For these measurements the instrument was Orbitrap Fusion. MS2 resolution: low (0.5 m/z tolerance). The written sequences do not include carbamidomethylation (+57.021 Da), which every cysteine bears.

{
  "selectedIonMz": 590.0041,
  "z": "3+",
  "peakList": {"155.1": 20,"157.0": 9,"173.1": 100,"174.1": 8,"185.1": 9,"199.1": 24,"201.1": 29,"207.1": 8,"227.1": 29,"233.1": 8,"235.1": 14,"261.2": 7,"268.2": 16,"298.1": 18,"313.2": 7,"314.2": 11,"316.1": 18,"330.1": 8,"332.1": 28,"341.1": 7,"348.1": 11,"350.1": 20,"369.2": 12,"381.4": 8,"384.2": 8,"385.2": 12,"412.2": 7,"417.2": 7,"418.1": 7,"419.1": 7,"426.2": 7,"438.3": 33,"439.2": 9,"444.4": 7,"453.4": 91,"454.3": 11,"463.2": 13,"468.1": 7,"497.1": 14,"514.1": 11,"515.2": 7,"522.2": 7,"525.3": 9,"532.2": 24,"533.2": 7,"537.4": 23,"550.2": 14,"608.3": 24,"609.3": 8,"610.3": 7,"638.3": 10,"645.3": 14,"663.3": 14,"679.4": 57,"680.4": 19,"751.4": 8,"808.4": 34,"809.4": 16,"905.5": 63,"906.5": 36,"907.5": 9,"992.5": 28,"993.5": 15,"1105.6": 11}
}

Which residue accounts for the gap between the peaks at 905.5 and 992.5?
They sit 87.0 apart, and that matches serine (S) (residue mass 87.0).

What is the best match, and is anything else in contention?
SLDSFLLSPEAAVGLLK[+8.0142] [high]

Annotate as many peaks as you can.
155.1 = y1, 173.1 = a2, 201.1 = b2, 268.2 = y2, 298.1 = b3-18, 316.1 = b3, 381.4 = y3, 385.2 = b4-18, 438.3 = y4, 439.2 = y4 13C, 453.4 = y9^2, 497.1 = y10^2, 522.2 = a5, 532.2 = b5-18, 533.2 = b5-18 13C, 537.4 = y5, 550.2 = b5, 608.3 = y6, 609.3 = y6 13C, 645.3 = b6-18, 663.3 = b6, 679.4 = y7, 680.4 = y7 13C, 751.4 = b15^2, 808.4 = y8, 809.4 = y8 13C, 905.5 = y9, 906.5 = y9 13C, 992.5 = y10, 993.5 = y10 13C, 1105.6 = y11

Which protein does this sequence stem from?
Transportin-3 (TNPO3, Q9Y5L0), residues 547 to 563.